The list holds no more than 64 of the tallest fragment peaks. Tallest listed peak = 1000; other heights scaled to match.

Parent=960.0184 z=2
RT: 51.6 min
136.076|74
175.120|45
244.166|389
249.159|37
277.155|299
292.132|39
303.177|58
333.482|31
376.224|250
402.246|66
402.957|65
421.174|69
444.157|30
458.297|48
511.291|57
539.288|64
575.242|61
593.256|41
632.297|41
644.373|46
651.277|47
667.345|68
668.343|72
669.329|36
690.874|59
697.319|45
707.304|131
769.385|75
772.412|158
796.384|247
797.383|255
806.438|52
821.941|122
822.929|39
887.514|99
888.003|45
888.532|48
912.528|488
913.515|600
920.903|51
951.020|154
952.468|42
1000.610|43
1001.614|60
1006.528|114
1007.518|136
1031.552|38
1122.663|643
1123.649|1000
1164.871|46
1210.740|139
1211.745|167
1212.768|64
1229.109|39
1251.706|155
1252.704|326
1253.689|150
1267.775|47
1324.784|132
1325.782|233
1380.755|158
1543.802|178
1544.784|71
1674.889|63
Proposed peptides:
1. YLVYQEPIPTAQ[Deamidated]LVQR, probability 99%
Modifications: deamidation on Q12
Calculated mass: 1918.0200 Da
Share of listed intensity explained: 52%
Protein match: Proteasome subunit alpha type-2 (PSMA2, P25787)
Organism: Homo sapiens
Residues whose order the peaks leave open: Y1-L2, P7-I8, P9-A11, Q12-L13
Matched peaks: 136.08 is Y immonium; 175.12 is y1; 249.16 is a2; 277.16 is b2; 292.13 is internal-YQ; 303.18 is y2; 376.22 is b3; 402.25 is y3; 421.17 is internal-YQE; 511.29 is a4; 539.29 is b4; 644.37 is y5; 667.35 is b5; 690.87 is y12(2+); 772.41 is y13(2+); 796.38 is b6; 797.38 is b6 13C; 821.94 is y14(2+); 913.52 is y8; 951.02 is precursor-H2O(2+); 1006.53 is b8; 1123.65 is y10; 1252.70 is y11; 1380.76 is y12; 1543.80 is y13

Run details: Species: Homo sapiens. Spectra were acquired by HCD fragmentation.